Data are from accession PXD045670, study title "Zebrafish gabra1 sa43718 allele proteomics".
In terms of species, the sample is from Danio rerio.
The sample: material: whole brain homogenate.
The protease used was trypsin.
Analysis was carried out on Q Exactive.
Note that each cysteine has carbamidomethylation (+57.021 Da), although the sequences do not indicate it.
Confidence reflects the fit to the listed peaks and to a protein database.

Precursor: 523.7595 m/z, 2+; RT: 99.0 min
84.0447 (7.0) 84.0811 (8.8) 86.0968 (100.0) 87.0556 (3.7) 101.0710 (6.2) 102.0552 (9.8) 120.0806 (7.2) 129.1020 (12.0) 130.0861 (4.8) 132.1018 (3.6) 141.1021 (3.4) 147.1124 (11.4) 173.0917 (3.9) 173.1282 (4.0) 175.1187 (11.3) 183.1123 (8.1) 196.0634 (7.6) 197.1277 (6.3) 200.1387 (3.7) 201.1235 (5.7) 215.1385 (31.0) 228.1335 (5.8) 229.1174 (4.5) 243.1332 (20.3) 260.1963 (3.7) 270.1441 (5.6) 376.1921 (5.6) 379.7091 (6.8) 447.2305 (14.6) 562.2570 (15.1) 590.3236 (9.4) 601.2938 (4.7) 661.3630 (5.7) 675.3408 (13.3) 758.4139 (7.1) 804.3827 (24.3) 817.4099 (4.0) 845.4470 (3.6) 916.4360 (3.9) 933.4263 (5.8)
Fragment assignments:
175.1187	y1
376.1921	y3
447.2305	y4
562.2570	y5
675.3408	y6
804.3827	y7
933.4263	y8
243.1332	b2
215.1385	a2
201.1235	int(LD-CO)
229.1174	int(LD)
84.0447	imm. E-H2O
86.0968	imm. L/I
87.0556	imm. N
102.0552	imm. E
Best hit: LEELDANSR, probability 0.99
Modified residues: none | Chemical formula: C42H71N13O18 | Precursor mass error: +0.4 ppm | Share of listed intensity explained: 64% | Backbone bonds with an ion: 7 of 8